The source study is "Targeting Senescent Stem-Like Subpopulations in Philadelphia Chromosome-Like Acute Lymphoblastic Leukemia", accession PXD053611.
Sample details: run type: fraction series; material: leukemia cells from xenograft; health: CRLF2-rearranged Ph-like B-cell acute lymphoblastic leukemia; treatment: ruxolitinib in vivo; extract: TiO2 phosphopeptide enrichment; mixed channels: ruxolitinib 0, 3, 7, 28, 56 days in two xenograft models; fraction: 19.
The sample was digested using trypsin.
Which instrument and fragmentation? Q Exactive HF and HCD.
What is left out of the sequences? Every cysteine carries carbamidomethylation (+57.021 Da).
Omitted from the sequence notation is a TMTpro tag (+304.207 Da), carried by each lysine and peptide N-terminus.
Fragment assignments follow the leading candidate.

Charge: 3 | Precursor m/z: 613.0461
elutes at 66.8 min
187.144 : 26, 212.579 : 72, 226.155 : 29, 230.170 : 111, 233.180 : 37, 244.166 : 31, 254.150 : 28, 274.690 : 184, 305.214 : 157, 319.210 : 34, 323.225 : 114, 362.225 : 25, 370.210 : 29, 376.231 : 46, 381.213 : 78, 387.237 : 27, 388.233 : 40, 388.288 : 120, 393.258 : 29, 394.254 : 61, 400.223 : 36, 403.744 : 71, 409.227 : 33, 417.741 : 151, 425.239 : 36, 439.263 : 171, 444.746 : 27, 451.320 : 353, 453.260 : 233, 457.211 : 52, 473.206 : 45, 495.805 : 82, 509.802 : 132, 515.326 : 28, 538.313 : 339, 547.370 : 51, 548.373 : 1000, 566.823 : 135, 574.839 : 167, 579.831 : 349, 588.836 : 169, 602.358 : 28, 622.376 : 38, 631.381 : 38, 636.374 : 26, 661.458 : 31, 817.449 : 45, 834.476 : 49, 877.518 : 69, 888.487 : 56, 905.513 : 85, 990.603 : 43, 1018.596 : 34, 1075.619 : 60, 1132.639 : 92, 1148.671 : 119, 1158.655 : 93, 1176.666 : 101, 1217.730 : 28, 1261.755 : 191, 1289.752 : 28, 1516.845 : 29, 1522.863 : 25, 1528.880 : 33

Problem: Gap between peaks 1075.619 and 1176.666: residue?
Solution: Observed difference: 101.047. Matching residue: threonine (T). Residue mass: 101.048.

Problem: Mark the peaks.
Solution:
- y1 +K, 451.320
- y2 +P, 548.373
- y2++, 274.690
- y3 +I, 661.458
- b5, 834.476
- b5++, 417.741
- b6 +A, 905.513
- b6++, 453.260
- b7 +L, 1018.596
- b7++, 509.802
- b8 +G, 1075.619
- b8++, 538.313
- b9 +T, 1176.666
- b9++, 588.836
- b10 +I, 1289.752
- b2-NH3, 515.326
- b3-NH3, 602.358
- b5-NH3, 817.449
- b5-NH3++, 409.227
- b6-NH3, 888.487
- b6-NH3++, 444.746
- b9-H2O, 1158.655
- b9-H2O++, 579.831
- b10-H2O++, 636.374
- a6, 877.518
- a7, 990.603
- a9, 1148.671
- a10, 1261.755
- internal-QALG, 370.210
- cleaved tag, 305.214

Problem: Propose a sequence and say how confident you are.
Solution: RASSQALGTIPK
Assignment confidence: firm

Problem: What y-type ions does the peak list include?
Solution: y1, y2 and y3.

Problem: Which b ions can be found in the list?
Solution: b5, b6, b7, b8, b9 and b10.

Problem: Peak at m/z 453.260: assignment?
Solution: m/z 453.260: b6++, the first 6 residues (RASSQA), charge 2+.